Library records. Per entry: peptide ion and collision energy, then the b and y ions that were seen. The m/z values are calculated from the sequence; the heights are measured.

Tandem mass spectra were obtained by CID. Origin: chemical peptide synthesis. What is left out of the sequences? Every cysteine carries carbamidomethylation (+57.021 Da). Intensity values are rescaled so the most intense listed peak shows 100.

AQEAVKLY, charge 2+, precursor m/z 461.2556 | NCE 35
182.081 50 y1
200.103 35 b2
295.165 28 y2
297.186 5 y5++
314.177 3 b6++
329.146 16 b3
361.708 7 y6++
370.719 6 b7++
400.183 7 b4
423.260 23 y3
425.737 10 y7++
499.251 16 b5
522.329 16 y4
593.366 36 y5
627.346 13 b6
722.408 100 y6
740.430 36 b7

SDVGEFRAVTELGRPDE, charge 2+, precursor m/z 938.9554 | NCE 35
360.140 1 y3
573.263 1 y5
621.826 3 y11++
686.347 7 y6
695.360 15 y12++
759.389 6 b14++
759.881 5 y13++
791.368 2 b7
815.389 2 y7
837.926 100 y15++
865.429 44 b16++
916.437 3 y8
1015.505 2 y9
1086.543 4 y10
1191.564 7 b11
1304.648 1 b12

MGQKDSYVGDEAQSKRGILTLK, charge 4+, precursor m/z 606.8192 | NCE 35
405.676 5 b7++
448.605 5 y12+++
455.210 4 b8++
486.947 5 y13+++
505.954 33 y14+++
508.335 3 y9++
538.977 29 y15+++
541.235 4 b10++
542.247 3 b15+++
560.250 3 b5
572.364 4 y10++
593.332 3 y16+++
594.281 1 b16+++
622.342 1 y17+++
644.434 1 y6
647.282 3 b6
650.983 3 b18+++
660.685 3 y18+++
672.404 11 y12++
703.383 11 y19+++
722.360 3 b20+++
729.917 12 y13++
746.069 3 y20+++
758.428 100 y14++
800.535 1 y7
807.962 27 y15++
810.345 34 b7
812.867 1 b15++
909.413 7 b8
990.523 3 y18++

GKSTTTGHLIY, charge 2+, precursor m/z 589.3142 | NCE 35
186.124 3 b2
295.165 6 y2
374.203 1 b4
442.235 21 b9++
475.251 5 b5
498.777 100 b10++
545.308 1 y4
576.299 2 b6
602.330 2 y5
703.377 3 y6
770.379 5 b8
804.425 3 y7
883.463 15 b9
905.473 3 y8
992.505 9 y9
996.547 4 b10

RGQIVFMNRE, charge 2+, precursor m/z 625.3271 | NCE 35
214.130 2 b2
277.674 1 b5++
304.162 3 y2
342.188 5 b3
348.660 6 y5++
351.208 2 b6++
398.195 1 y6++
416.729 2 b7++
418.204 3 y3
455.272 11 b4
518.766 2 y8++
547.277 3 y9++
549.245 8 y4
551.801 100 b9++
554.341 43 b5
696.313 15 y5
701.409 35 b6
795.382 16 y6
832.450 32 b7
908.466 8 y7
946.493 22 b8
1036.524 9 y8
1093.546 25 y9

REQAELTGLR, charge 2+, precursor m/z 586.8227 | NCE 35
175.119 37 y1
286.151 19 b2
344.703 4 y6++
345.224 11 y3
414.210 7 b3
414.714 7 b7++
443.225 4 b8++
446.272 19 y4
485.247 19 b4
499.767 7 b9++
508.772 11 y9++
559.356 100 y5
614.289 67 b5
688.399 15 y6
727.373 30 b6
759.436 15 y7
828.421 26 b7
885.442 37 b8
887.495 37 y8
998.527 74 b9
1016.537 33 y9

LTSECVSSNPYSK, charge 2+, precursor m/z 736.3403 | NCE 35
215.139 2 b2
234.145 3 y2
397.208 3 y3
431.214 4 b4
494.261 63 y4
521.237 8 y9++
591.244 6 b5
608.304 22 y5
629.274 19 y11++
679.798 11 y12++
690.313 23 b6
695.336 30 y6
777.345 5 b7
782.368 100 y7
864.377 4 b8
881.436 33 y8
978.420 18 b9
1041.467 37 y9
1170.510 9 y10
1238.536 6 b11
1257.542 30 y11
1325.568 4 b12

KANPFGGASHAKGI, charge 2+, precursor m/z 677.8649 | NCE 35
200.139 2 b2
314.182 4 b3
317.218 10 y3
388.255 5 y4
415.711 2 b9++
472.751 2 y10++
484.241 14 b10++
519.759 33 b11++
521.277 9 y11++
525.314 4 y5
558.303 5 b5
578.299 11 y12++
583.807 100 b12++
612.346 37 y6
613.817 17 y13++
615.325 5 b6
740.405 4 y8
743.383 6 b8
797.426 9 y9
830.416 7 b9
944.495 4 y10
967.474 18 b10
1038.512 27 b11
1041.548 27 y11
1155.591 5 y12
1226.628 5 y13

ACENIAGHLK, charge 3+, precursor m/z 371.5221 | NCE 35
147.113 11 y1
199.132 7 y3++
227.642 7 y4++
232.075 29 b2
260.197 7 y2
263.161 29 y5++
319.703 4 y6++
397.256 7 y3
427.185 11 b8++
441.246 71 y8++
454.277 100 y4
475.161 50 b4
483.727 11 b9++
521.261 75 y9++
525.314 79 y5
588.245 46 b5